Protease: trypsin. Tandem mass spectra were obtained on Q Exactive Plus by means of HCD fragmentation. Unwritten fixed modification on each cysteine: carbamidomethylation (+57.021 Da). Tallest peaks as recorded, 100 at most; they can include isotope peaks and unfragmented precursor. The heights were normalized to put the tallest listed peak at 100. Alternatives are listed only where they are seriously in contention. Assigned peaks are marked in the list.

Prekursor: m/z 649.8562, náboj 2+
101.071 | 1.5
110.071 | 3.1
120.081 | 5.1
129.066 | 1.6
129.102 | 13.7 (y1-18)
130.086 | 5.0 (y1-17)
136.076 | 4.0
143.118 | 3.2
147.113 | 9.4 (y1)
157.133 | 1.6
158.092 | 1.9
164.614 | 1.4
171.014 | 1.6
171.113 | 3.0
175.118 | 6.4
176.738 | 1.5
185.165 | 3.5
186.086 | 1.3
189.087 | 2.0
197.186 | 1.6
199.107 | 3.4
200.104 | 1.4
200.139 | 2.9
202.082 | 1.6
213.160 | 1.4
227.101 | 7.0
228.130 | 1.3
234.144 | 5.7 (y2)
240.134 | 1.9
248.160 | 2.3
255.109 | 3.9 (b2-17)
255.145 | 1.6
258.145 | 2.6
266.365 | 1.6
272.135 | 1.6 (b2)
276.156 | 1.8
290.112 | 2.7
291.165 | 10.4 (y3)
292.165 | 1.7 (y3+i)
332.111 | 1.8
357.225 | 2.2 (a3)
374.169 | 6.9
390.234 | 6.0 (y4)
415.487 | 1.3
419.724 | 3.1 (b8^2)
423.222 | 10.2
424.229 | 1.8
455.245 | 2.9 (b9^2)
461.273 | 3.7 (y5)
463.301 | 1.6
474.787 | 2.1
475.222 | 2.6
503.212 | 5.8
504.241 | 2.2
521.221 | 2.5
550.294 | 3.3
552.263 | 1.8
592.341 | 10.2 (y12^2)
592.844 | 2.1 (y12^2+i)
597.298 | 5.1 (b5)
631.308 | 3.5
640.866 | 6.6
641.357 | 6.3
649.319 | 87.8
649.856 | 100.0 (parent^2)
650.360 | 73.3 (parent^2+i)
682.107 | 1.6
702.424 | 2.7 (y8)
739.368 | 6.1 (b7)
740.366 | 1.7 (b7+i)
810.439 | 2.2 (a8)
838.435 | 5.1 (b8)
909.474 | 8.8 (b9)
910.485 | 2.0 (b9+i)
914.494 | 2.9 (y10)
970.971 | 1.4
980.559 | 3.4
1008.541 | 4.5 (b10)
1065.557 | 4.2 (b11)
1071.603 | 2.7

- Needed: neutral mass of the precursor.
  1297.698 Da; that is (m/z − 1.00728) times 2.

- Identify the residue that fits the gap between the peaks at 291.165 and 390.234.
  The gap amounts to 99.069; the matching residue is valine (V) at residue mass 99.068.

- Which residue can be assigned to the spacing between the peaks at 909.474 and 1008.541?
  Peak-to-peak difference 99.067; matches valine (V), residue mass 99.068.

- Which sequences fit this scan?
  DRIPDAAVAVGSK
Estimated probability: 99%

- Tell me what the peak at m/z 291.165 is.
  The peak at m/z 291.165 is the ion y3, which here means the last 3 residues (GSK), charge 1+.

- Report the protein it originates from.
  Maspardin (AXG93_948s1240, A0A176VIW2), residues 290 to 302.

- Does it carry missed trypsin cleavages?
  Missed sites: 1, after R2.

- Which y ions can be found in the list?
  y1, y2, y3, y4, y5, y8, y10 and y12.